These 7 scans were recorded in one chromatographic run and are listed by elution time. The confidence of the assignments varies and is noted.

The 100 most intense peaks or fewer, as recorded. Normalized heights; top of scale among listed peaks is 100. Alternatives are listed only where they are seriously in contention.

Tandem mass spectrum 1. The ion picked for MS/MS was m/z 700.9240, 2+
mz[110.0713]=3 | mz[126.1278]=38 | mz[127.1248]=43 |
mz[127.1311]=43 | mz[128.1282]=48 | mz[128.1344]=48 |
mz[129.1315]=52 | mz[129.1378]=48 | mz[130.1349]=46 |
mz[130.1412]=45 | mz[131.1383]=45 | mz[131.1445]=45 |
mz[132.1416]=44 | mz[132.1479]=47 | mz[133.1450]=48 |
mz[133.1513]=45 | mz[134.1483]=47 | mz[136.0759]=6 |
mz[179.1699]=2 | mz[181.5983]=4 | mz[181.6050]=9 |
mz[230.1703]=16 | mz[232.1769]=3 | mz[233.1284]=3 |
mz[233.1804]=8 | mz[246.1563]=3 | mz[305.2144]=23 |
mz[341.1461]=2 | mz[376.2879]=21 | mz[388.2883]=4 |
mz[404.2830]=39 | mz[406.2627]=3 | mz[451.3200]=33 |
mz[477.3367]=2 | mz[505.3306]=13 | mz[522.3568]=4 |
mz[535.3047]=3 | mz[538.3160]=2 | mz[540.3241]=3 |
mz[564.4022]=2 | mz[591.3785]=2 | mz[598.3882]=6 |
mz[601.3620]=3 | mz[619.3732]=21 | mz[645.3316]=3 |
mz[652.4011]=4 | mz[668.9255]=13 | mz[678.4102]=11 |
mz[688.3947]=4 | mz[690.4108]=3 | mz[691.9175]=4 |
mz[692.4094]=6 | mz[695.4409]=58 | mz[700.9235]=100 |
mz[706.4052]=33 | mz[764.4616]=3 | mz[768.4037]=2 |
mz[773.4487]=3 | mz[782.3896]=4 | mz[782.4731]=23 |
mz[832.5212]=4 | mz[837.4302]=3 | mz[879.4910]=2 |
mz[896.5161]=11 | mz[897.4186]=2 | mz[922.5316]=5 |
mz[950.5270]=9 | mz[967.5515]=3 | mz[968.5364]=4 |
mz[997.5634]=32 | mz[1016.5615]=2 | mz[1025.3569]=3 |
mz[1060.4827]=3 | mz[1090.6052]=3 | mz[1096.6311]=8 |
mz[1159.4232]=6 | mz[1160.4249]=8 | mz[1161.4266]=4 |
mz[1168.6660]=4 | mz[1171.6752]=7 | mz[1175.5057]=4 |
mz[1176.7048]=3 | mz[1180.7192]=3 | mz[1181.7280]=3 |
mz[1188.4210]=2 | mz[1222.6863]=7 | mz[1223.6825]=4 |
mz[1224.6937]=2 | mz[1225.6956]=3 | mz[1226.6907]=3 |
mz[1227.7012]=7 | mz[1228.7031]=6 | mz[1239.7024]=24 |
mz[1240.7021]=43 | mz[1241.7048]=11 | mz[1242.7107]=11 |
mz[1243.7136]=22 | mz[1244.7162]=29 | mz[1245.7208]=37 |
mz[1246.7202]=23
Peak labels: 451.3200 [y1+ +K[TMTpro]]; 598.3882 [y2+ +F]; 695.4409 [y3+ +P]; 782.4731 [y4+ +S]; 896.5161 [y5+ +N]; 997.5634 [y6+ +T]; 404.2830 [b1+ +[TMTpro]-V]; 505.3306 [b2+ +T]; 619.3732 [b3+ +N]; 706.4052 [b4+ +S]; 950.5270 [b6+ +PF]; 678.4102 [y3-NH3+]; 764.4616 [y4-H2O+]; 879.4910 [y5-NH3+]; 601.3620 [b3-H2O+]; 688.3947 [b4-H2O+]; 376.2879 [a1+]; 477.3367 [a2+]; 591.3785 [a3+]; 922.5316 [a6+]; 691.9175 [prec-H2O++]; 692.4094 [prec-NH3++]; 700.9235 [prec++]; 305.2144 [cleaved tag]; 126.1278 [reporter ion]; 127.1248 [reporter ion]; 127.1311 [reporter ion]; 128.1282 [reporter ion]; 128.1344 [reporter ion]; 129.1315 [reporter ion]; 129.1378 [reporter ion]; 130.1349 [reporter ion]; 130.1412 [reporter ion]; 131.1383 [reporter ion]; 131.1445 [reporter ion]; 132.1416 [reporter ion]; 132.1479 [reporter ion]; 133.1450 [reporter ion]; 133.1513 [reporter ion]; 134.1483 [reporter ion]
First choice: [TMTpro]-VTNSPFK[TMTpro] (near certain, 99%)
Monoisotopic mass: 1399.8320 Da | Intensity explained: 74% | Precursor neutral mass: 1399.833 Da

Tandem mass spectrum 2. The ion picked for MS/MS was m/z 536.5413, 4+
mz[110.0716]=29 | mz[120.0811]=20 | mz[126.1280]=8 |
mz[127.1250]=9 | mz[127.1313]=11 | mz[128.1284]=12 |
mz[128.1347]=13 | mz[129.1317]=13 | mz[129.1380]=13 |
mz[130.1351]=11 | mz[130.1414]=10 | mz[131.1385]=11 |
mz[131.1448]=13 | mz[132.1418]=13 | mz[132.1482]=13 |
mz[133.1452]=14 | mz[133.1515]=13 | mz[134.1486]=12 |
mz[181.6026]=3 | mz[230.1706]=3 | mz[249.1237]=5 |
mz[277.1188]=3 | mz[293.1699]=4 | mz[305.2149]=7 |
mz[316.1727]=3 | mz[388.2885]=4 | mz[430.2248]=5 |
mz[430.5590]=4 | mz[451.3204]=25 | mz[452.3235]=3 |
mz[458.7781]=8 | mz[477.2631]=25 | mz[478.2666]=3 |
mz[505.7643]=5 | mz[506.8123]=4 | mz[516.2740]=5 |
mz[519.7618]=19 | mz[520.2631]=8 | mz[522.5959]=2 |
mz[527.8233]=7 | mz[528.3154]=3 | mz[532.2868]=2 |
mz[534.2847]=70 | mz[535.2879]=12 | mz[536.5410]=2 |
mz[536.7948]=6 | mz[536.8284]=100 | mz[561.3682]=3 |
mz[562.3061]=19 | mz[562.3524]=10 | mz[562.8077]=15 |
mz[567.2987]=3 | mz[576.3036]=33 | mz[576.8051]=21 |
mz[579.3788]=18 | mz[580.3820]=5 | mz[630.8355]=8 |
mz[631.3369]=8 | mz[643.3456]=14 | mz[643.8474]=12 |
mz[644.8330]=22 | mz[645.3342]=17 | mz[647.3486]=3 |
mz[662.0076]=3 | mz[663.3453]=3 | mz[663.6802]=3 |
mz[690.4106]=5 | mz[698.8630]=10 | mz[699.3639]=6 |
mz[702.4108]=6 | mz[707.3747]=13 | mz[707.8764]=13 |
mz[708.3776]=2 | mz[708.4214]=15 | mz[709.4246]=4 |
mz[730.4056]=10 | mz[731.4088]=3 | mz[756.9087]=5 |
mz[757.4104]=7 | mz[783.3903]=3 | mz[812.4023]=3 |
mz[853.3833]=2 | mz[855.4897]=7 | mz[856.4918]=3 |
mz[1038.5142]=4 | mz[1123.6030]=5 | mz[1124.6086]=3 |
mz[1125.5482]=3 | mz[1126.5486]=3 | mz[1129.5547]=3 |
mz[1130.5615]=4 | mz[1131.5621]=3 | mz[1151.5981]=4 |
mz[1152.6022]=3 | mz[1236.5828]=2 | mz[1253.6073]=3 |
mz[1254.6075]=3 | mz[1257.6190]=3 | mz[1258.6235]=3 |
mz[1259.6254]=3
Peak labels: no assignments
First choice: no reliable match
Precursor neutral mass: 2142.136 Da

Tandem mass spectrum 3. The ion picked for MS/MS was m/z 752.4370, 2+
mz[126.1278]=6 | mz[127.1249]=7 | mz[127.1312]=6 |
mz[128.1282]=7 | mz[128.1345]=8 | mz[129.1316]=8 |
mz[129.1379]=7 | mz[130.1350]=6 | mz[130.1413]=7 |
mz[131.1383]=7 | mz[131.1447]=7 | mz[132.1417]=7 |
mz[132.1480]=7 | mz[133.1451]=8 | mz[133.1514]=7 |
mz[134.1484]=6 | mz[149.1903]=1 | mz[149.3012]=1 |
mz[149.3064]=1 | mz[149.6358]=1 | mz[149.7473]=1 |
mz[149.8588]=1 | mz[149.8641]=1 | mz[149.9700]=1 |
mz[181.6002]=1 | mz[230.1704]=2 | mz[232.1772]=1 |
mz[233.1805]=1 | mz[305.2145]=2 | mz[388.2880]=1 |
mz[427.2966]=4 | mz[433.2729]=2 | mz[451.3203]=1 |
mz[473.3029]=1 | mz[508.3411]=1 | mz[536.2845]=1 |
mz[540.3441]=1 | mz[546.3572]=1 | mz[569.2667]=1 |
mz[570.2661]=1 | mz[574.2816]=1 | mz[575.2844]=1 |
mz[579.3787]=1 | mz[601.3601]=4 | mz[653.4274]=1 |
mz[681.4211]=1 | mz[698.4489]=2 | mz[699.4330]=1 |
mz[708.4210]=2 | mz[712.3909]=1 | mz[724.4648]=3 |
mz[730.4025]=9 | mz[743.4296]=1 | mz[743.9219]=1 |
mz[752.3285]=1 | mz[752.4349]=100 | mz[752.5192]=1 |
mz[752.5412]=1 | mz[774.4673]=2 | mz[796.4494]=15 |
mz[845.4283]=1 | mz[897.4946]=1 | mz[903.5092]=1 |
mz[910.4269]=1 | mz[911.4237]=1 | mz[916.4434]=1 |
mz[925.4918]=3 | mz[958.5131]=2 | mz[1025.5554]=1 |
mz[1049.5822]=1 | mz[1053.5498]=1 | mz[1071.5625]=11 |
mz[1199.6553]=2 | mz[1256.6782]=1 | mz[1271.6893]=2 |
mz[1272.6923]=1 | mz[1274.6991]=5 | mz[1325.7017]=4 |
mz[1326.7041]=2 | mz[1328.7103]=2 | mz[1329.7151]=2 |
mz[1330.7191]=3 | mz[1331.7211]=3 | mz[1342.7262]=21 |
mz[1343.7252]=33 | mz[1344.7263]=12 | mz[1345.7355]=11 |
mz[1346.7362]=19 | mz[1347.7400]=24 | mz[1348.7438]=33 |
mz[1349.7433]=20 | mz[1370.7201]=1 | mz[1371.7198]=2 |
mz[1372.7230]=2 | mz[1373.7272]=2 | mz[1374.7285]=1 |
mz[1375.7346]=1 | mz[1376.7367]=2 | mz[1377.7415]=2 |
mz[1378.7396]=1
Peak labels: 451.3203 [y1+ +K[TMTpro]]; 508.3411 [y2+ +G]; 579.3787 [y3+ +A]; 708.4210 [y4+ +E]; 845.4283 [y5+ +D[Cation:Na]]; 958.5131 [y6+ +L]; 433.2729 [b1+ +[TMTpro]-Q]; 546.3572 [b2+ +I]; 796.4494 [b4+ +LD[Cation:Na]]; 925.4918 [b5+ +E]; 1053.5498 [b7+ +AG]; 897.4946 [a5+]; 1025.5554 [a7+]; 743.4296 [prec-H2O++]; 743.9219 [prec-NH3++]; 752.4349 [prec++]; 305.2145 [cleaved tag]; 126.1278 [reporter ion]; 127.1249 [reporter ion]; 127.1312 [reporter ion]; 128.1282 [reporter ion]; 128.1345 [reporter ion]; 129.1316 [reporter ion]; 129.1379 [reporter ion]; 130.1350 [reporter ion]; 130.1413 [reporter ion]; 131.1383 [reporter ion]; 131.1447 [reporter ion]; 132.1417 [reporter ion]; 132.1480 [reporter ion]; 133.1451 [reporter ion]; 133.1514 [reporter ion]; 134.1484 [reporter ion]
First choice: [TMTpro]-QILDEAGK[TMTpro] and a sodium ion in place of a proton (+21.982 Da), position not fixed by the fragments (toss-up, 40%)
Precursor neutral mass: 1502.859 Da

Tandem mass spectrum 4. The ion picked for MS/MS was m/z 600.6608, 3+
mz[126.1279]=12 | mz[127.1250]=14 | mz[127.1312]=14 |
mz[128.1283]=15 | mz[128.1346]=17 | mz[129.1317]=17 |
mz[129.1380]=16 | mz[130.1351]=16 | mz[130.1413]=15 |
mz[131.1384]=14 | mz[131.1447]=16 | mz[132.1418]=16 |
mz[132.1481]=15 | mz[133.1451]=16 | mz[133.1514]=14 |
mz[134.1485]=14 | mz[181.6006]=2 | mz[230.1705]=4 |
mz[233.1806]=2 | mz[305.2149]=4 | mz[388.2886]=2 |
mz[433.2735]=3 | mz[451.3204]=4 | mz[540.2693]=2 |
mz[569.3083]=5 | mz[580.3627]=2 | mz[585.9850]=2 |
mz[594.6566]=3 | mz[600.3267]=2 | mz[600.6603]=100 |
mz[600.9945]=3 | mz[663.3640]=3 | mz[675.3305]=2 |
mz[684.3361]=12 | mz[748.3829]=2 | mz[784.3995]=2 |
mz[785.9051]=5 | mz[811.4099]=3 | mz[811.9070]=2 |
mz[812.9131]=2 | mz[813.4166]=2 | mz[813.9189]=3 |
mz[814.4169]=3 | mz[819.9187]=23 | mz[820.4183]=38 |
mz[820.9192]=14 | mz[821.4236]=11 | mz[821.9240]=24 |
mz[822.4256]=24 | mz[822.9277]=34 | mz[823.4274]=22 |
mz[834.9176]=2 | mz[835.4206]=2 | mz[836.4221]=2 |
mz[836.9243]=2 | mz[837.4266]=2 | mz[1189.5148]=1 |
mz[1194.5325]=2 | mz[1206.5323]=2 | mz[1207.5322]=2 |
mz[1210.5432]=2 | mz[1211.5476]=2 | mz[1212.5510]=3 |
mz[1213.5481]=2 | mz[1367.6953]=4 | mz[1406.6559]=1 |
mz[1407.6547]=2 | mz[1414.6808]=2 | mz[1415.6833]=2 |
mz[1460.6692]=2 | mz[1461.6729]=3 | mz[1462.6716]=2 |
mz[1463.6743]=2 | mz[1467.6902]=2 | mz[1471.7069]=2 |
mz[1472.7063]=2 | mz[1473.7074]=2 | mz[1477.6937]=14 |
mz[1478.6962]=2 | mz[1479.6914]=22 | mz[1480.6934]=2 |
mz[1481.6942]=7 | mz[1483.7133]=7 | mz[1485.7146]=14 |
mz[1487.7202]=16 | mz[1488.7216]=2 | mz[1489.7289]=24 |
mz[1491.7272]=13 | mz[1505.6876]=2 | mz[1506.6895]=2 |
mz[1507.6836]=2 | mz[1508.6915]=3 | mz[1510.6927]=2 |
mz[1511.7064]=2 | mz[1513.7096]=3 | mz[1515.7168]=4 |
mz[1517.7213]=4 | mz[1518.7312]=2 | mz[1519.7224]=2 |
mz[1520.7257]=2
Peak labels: no assignments
First choice: unassigned
Precursor neutral mass: 1798.961 Da

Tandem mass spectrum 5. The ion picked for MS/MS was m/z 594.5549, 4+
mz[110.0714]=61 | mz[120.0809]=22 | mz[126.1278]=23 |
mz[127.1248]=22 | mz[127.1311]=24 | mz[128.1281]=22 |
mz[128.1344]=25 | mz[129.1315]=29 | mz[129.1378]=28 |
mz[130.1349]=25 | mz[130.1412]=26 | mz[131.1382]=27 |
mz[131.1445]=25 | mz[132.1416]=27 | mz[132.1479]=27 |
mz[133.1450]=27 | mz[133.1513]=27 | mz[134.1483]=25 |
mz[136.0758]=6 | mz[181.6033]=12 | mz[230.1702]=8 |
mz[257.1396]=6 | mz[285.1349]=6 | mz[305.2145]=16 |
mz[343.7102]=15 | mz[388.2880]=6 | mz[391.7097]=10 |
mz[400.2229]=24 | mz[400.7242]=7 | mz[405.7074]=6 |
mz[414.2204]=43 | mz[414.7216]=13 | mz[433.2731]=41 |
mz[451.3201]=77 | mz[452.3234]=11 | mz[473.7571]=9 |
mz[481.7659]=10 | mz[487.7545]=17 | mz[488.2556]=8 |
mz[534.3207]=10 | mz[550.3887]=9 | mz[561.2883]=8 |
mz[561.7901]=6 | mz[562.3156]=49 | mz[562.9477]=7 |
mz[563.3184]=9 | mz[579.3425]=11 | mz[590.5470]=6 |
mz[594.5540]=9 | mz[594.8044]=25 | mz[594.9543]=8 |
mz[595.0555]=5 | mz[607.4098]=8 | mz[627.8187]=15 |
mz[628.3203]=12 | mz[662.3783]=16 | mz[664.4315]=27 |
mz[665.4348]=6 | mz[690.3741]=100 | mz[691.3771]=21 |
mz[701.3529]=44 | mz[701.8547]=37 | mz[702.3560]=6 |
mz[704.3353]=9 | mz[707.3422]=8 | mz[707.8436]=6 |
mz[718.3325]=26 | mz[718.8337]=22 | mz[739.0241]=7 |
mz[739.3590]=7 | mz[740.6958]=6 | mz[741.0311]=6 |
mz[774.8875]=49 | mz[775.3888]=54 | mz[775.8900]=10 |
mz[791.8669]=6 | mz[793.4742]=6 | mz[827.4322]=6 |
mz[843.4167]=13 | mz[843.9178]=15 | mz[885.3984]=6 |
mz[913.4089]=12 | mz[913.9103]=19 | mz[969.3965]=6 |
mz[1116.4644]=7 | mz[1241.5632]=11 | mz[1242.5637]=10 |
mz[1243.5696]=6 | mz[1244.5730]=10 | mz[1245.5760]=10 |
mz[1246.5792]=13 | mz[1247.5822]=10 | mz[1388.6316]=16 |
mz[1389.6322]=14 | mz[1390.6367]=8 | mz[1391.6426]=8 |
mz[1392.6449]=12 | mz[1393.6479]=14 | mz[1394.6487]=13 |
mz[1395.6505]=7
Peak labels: 451.3201 [y1+ +K[TMTpro]]; 550.3887 [y2+ +V]; 607.4098 [y3+ +G]; 664.4315 [y4+ +G]; 793.4742 [y5+ +E]; 627.8187 [y8++ +YE[Cation:Na]F]; 701.3529 [y9++ +F]; 774.8875 [y10++ +F]; 843.4167 [y11++ +H]; 433.2731 [b1+ +[TMTpro]-Q]; 562.3156 [b2+ +E]; 690.3741 [b3+ +Q]; 827.4322 [b4+ +H]; 414.2204 [b4++]; 487.7545 [b5++ +F]; 561.2883 [b6++ +F]; 718.3325 [b8++ +YE[Cation:Na]]; 791.8669 [b9++ +F]; 913.4089 [b12++ +EGG]; 405.7074 [b4-NH3++]; 534.3207 [a2+]; 662.3783 [a3+]; 594.5540 [prec++++]; 257.1396 [int. HF-CO]; 285.1349 [int. HF]; 110.0714 [immonium H]; 120.0809 [immonium F]; 136.0758 [immonium Y]; 305.2145 [cleaved tag]; 126.1278 [reporter ion]; 127.1248 [reporter ion]; 127.1311 [reporter ion]; 128.1281 [reporter ion]; 128.1344 [reporter ion]; 129.1315 [reporter ion]; 129.1378 [reporter ion]; 130.1349 [reporter ion]; 130.1412 [reporter ion]; 131.1382 [reporter ion]; 131.1445 [reporter ion]; 132.1416 [reporter ion]; 132.1479 [reporter ion]; 133.1450 [reporter ion]; 133.1513 [reporter ion]; 134.1483 [reporter ion]; 414.7216 [b4++ isotope]; 452.3234 [y1+ isotope]; 488.2556 [b5++ isotope]; 561.7901 [b6++ isotope]; 563.3184 [b2+ isotope]; 594.8044 [prec++++ isotope]; 595.0555 [prec++++ 2nd isotope]; 628.3203 [y8++ isotope]; 665.4348 [y4+ isotope]; 691.3771 [b3+ isotope]; 701.8547 [y9++ isotope]; 702.3560 [y9++ 2nd isotope]; 718.8337 [b8++ isotope]; 775.3888 [y10++ isotope]; 775.8900 [y10++ 2nd isotope]; 843.9178 [y11++ isotope]; 913.9103 [b12++ isotope]
First choice: [TMTpro]-QEQHFFYEFEGGVK[TMTpro] and a sodium ion in place of a proton (+21.982 Da), position not fixed by the fragments (very likely, 90%)
Precursor neutral mass: 2374.190 Da

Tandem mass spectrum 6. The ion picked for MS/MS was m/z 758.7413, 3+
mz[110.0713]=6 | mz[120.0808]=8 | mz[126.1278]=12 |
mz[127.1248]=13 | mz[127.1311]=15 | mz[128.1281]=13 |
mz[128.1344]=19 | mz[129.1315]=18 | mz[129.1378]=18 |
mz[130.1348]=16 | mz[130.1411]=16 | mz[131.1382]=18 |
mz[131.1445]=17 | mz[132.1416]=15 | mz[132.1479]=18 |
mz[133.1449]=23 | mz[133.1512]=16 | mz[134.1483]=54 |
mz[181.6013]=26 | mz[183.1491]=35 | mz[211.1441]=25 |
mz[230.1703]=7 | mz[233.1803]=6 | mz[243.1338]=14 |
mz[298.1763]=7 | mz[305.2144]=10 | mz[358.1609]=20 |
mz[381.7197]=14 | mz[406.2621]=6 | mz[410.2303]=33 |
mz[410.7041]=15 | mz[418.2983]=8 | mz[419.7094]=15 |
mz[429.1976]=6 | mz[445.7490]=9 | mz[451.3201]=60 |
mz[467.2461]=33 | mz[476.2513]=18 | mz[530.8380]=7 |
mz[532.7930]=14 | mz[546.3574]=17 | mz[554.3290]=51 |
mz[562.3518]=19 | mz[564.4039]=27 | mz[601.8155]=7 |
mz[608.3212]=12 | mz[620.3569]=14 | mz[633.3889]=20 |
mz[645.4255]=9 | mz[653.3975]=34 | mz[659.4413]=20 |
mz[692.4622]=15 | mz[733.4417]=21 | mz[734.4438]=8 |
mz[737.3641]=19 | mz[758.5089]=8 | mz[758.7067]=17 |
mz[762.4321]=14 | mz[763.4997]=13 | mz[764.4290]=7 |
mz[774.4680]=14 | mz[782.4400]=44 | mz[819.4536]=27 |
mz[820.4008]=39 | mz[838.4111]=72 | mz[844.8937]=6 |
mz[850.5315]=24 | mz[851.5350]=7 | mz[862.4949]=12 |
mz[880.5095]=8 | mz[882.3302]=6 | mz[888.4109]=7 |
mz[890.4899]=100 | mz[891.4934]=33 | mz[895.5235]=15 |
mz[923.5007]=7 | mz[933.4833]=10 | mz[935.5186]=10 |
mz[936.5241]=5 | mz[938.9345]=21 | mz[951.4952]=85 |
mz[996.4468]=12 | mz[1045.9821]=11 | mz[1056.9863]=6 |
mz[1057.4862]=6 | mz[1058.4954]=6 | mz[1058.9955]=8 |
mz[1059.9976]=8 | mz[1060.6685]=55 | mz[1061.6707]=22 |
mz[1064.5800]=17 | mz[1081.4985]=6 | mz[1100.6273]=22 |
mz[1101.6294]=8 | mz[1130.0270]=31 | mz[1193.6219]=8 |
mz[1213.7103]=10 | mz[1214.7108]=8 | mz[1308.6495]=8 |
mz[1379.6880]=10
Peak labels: 451.3201 [y1+ +K[TMTpro]]; 554.3290 [y2+ +C]; 653.3975 [y3+ +V]; 782.4400 [y4+ +E]; 895.5235 [y5+ +I]; 406.2621 [b1+ +[TMTpro]-T]; 608.3212 [b3+ +SD]; 737.3641 [b4+ +E]; 838.4111 [b5+ +T]; 951.4952 [b6+ +L]; 1064.5800 [b7+ +L]; 1193.6219 [b8+ +E]; 1308.6495 [b9+ +D]; 1379.6880 [b10+ +A]; 764.4290 [y4-H2O+]; 820.4008 [b5-H2O+]; 933.4833 [b6-H2O+]; 923.5007 [a6+]; 358.1609 [int. LED]; 429.1976 [int. LEDA]; 305.2144 [cleaved tag]; 126.1278 [reporter ion]; 127.1248 [reporter ion]; 127.1311 [reporter ion]; 128.1281 [reporter ion]; 128.1344 [reporter ion]; 129.1315 [reporter ion]; 129.1378 [reporter ion]; 130.1348 [reporter ion]; 130.1411 [reporter ion]; 131.1382 [reporter ion]; 131.1445 [reporter ion]; 132.1416 [reporter ion]; 132.1479 [reporter ion]; 133.1449 [reporter ion]; 133.1512 [reporter ion]; 134.1483 [reporter ion]
First choice: [TMTpro]-TSDETLLEDAIEVCK[TMTpro] (near certain, 99%)
Monoisotopic mass: 2273.1958 Da | Intensity explained: 45% | Precursor neutral mass: 2273.202 Da

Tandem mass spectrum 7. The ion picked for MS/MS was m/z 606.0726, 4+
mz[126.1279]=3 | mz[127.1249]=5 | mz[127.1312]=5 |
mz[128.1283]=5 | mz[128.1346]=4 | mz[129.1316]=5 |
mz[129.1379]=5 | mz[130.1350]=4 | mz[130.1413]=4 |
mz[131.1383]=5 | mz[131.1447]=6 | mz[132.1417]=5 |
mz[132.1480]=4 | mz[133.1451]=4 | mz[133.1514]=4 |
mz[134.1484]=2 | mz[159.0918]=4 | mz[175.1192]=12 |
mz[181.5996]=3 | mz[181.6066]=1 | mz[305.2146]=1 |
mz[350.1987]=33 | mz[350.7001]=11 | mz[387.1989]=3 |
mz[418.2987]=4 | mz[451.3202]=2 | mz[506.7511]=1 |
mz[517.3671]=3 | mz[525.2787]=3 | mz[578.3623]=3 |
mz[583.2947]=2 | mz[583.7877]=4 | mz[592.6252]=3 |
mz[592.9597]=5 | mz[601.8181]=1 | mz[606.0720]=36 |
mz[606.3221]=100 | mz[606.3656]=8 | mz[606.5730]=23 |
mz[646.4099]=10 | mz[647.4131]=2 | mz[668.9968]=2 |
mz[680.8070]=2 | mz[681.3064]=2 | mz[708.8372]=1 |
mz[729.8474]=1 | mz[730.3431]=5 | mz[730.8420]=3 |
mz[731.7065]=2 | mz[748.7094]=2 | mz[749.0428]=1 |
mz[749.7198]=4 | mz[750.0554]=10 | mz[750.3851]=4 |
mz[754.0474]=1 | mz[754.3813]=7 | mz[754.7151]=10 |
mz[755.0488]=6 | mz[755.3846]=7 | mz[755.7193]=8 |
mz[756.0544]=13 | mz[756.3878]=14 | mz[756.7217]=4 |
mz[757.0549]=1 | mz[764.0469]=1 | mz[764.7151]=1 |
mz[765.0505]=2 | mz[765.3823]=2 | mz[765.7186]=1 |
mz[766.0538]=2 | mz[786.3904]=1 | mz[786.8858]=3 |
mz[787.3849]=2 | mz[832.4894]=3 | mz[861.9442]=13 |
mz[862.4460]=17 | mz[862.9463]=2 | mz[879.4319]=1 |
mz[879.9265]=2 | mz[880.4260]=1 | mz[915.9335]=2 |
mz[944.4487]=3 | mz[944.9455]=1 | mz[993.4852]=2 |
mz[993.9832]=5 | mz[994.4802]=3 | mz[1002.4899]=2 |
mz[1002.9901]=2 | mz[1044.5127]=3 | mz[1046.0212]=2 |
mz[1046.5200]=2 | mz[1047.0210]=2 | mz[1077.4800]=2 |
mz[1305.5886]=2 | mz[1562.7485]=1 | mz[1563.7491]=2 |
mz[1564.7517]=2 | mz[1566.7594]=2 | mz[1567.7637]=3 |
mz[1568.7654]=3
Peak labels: 175.1192 [y1+ +R]; 387.1989 [y3+ +PD]; 350.1987 [y6++ +VGR]; 592.6252 [y15+++]; 1002.4899 [y17++ +VE]; 418.2987 [b1+ +[TMTpro]-L]; 517.3671 [b2+ +V]; 646.4099 [b3+ +E]; 832.4894 [b4+ +W]; 583.2947 [y5-NH3+]; 680.8070 [y12-NH3++]; 729.8474 [y13-H2O++]; 730.3431 [y13-NH3++]; 786.3904 [y14-H2O++]; 786.8858 [y14-NH3++]; 879.4319 [y15-H2O++]; 879.9265 [y15-NH3++]; 944.4487 [y16-NH3++]; 993.4852 [y17-H2O++]; 993.9832 [y17-NH3++]; 601.8181 [prec-NH3++++]; 606.0720 [prec++++]; 159.0918 [immonium W]; 305.2146 [cleaved tag]; 126.1279 [reporter ion]; 127.1249 [reporter ion]; 127.1312 [reporter ion]; 128.1283 [reporter ion]; 128.1346 [reporter ion]; 129.1316 [reporter ion]; 129.1379 [reporter ion]; 130.1350 [reporter ion]; 130.1413 [reporter ion]; 131.1383 [reporter ion]; 131.1447 [reporter ion]; 132.1417 [reporter ion]; 132.1480 [reporter ion]; 133.1451 [reporter ion]; 133.1514 [reporter ion]; 134.1484 [reporter ion]; 350.7001 [y6++ isotope]; 592.9597 [y15+++ isotope]; 606.3221 [prec++++ isotope]; 606.5730 [prec++++ 2nd isotope]; 647.4131 [b3+ isotope]; 681.3064 [y12-NH3++ isotope]; 730.8420 [y13-NH3++ isotope]; 787.3849 [y14-NH3++ isotope]; 880.4260 [y15-NH3++ isotope]; 944.9455 [y16-NH3++ isotope]; 994.4802 [y17-NH3++ isotope]; 1002.9901 [y17++ isotope]
First choice: [TMTpro]-LVEWIVVQC[Carbamidomethyl]GPDVGRPDR with a sodium ion in place of a proton (+21.982 Da) (unlocalised) (toss-up, 40%)
Precursor neutral mass: 2420.261 Da

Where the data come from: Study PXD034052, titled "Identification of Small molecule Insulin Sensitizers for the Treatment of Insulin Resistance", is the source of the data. The sample was obtained from Mus musculus. The study develops a luminescence-based high-throughput assay for GLUT4 translocation and identifies a small-molecule insulin sensitizer that acts through Unc119 proteins, independently of PPAR. Proteomics samples were TMTpro 16-plex labelled, pooled and fractionated, so each run holds a mix of conditions. Reduction, alkylation, SP3 cleanup, trypsin/Lys-C digestion, TMTpro-16plex labelling, pooling, basic pH reverse-phase fractionation (24 fractions, 12 analysed), stage-tip desalting, LC-MS/MS on Orbitrap Eclipse. Conditions of this sample: multiplex: pooled TMTpro-16plex channels of mixed experimental conditions. Enzymatic digestion was performed using trypsin. MS instrument: Orbitrap Eclipse | fragmentation: HCD.